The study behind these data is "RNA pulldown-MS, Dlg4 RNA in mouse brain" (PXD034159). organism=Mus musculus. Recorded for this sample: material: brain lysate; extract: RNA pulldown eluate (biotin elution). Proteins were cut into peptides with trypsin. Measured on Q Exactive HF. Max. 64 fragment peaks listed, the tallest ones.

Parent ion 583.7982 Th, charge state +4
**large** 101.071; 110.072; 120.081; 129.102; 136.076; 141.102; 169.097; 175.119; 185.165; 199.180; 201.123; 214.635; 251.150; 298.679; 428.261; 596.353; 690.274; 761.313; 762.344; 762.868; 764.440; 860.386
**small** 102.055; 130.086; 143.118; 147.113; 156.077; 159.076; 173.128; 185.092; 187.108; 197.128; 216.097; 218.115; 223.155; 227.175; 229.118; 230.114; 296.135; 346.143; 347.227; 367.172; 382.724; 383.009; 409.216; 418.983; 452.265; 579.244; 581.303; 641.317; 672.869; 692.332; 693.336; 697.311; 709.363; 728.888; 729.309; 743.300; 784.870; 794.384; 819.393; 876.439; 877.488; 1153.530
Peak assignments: 764.44 is y8, 428.26 is y4, 110.07 is imm H, 596.35 is y6, 761.31 is b7, 251.15 is internal HL, 101.07 is imm Q, 175.12 is y1, 169.10 is internal PA, 860.39 is b8, 141.10 is internal PA-CO, 214.64 is y4 2+, 298.68 is y6 2+, 690.27 is b6, 672.87 is y14 2+, 223.16 is internal HL-CO, 743.30 is b7-H2O, 697.31 is b7-CH4SO, 784.87 is b15 2+, 296.14 is internal SAH, 102.06 is imm E, 367.17 is internal ASAH, 346.14 is internal PTM(ox), 159.08 is internal AS, 197.13 is internal PV, 409.22 is internal SAHL, 382.72 is y8 2+, 185.09 is b2, 230.11 is internal QT
Leading candidate: SPTM(ox)EQAVQTASAHLPAPAPVGR
Chance of being right: 90%
Could also be: nothing close
PTMs: oxidation on M4
Precursor mass error: -0.2 ppm
Intensity explained: 56%
Cleavages seen: 9 of 22
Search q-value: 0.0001
Protein match: Protein LSM14 homolog A (Lsm14a, Q8K2F8)
Species: Mus musculus
Neutral mass: 2331.164 Da